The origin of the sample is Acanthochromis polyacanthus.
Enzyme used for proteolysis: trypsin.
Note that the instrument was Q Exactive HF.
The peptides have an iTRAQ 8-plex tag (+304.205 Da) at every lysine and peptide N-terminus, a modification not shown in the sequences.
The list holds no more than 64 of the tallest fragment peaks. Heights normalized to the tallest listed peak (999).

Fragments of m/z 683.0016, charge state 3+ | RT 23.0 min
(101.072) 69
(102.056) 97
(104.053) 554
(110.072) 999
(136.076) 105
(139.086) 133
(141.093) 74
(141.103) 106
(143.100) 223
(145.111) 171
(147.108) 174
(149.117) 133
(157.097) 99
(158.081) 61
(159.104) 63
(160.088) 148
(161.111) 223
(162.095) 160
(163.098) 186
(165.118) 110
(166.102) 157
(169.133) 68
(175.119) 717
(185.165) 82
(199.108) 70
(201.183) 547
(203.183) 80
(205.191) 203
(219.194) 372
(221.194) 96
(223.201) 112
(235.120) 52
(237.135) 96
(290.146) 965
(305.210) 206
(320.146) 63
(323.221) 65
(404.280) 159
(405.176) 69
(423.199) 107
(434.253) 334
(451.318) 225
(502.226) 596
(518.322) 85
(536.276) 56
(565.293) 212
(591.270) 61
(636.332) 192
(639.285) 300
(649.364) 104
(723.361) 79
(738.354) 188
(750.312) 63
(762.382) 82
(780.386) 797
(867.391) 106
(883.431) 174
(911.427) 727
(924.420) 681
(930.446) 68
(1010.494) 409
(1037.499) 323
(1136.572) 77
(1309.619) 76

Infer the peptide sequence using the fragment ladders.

The 3+ precursor at m/z 683.0016 corresponds to a neutral mass of 2045.983 Da.

Series: y; read from: C-terminus; start: water plus a proton (19.018):
y1 175.119: +156.101 = R
y2 290.146: +115.027 = D
y3 405.176: +115.030 = D
y4 502.226: +97.050 = P
y5 639.285: +137.059 = H
y6 738.354: +99.069 = V
y7 867.391: +129.037 = E
y8 924.420: +57.029 = G
y9 1037.499: +113.079 = L/I
y10 1136.572: +99.073 = V
Spacing between the final y ion and MH+: 910.42 = an unassigned stretch

b ions, from the N-terminus, starting at a proton (1.007):
b1 434.253: +433.246 = E with the terminal +304.21
b2 565.293: +131.040 = M
b3 636.332: +71.039 = A
b4 723.361: +87.029 = S
b5 780.386: +57.025 = G
b6 911.427: +131.041 = M
b7 1010.494: +99.067 = V

For the matched peptide, EMASGMVIGEVHPDDR, the calculated mass is 2045.982 Da. The steps do not tell L from I, so the letters chosen there are not shown by the ladders.

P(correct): 99%
Assigned peaks: 175.12 is y1, 290.15 is y2, 405.18 is y3, 502.23 is y4, 639.29 is y5, 320.15 is y5^2, 738.35 is y6, 867.39 is y7, 924.42 is y8, 1037.50 is y9, 1136.57 is y10, 434.25 is b1, 565.29 is b2, 636.33 is b3, 723.36 is b4, 780.39 is b5, 911.43 is b6, 1010.49 is b7, 762.38 is b5-18, 883.43 is a6, 235.12 is int HP, 237.14 is int VH, 423.20 is int GEVH, 102.06 is E immonium, 104.05 is M immonium, 110.07 is H immonium, 305.21 is tag ion